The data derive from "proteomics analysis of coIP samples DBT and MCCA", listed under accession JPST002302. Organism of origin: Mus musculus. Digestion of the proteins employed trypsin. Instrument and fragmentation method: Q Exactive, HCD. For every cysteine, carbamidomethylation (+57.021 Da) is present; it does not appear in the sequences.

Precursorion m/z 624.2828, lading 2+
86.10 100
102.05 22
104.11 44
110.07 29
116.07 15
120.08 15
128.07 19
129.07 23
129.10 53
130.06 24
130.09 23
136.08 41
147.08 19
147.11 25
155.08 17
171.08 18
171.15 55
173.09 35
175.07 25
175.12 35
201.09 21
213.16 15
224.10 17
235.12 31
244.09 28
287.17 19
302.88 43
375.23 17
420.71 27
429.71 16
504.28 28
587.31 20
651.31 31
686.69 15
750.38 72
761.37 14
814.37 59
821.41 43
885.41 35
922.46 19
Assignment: SSSTAYM(ox)Q(deam)LSR (99%)
Modified residues: oxidation on M7 and deamidation on Q8
Elemental formula: C50H82N14O21S
Calculated mass: 1246.5500 Da
Share of listed intensity explained: 47%
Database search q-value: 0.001
Neutral mass: 1246.551 Da
Matched peaks: 86.10 [immonium L/I]; 750.38 [y6-CH4SO]; 814.37 [y6]; 821.41 [y7-CH4SO]; 136.08 [immonium Y]; 885.41 [y7]; 175.12 [y1]; 651.31 [y5]; 244.09 [b3-H2O]; 504.28 [y4]; 175.07 [b2]; 587.31 [y5-CH4SO]; 147.08 [a2]; 922.46 [y8-CH4SO]; 375.23 [y3]